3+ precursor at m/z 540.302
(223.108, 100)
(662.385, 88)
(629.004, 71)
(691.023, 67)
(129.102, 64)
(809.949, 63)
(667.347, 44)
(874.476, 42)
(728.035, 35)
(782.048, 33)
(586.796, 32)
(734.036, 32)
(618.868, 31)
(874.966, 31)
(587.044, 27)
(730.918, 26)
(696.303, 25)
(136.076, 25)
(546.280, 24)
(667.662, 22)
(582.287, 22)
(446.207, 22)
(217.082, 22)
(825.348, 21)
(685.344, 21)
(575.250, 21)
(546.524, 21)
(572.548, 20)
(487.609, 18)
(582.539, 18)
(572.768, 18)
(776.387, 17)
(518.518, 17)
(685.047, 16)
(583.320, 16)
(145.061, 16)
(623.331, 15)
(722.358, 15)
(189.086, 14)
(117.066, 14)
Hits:
- GTHSTKRGHAKSRPV (0.60)
- something else (0.40)
Observed mass: 1617.884 Da
Annotated peaks: y13 3+ 487.609; y11 2+ 618.868; y12 2+ 662.385; y13 2+ 730.918; parent 2+ 809.949

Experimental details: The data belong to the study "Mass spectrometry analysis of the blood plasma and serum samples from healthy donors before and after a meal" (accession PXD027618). The sample was taken from Homo sapiens. The sample: material: blood serum; clinical group: healthy; extract: endogenous peptides (below 10 kDa ultrafiltrate, C18 desalted). Measurement was carried out with no protease digestion. Instrument | Q Exactive HF.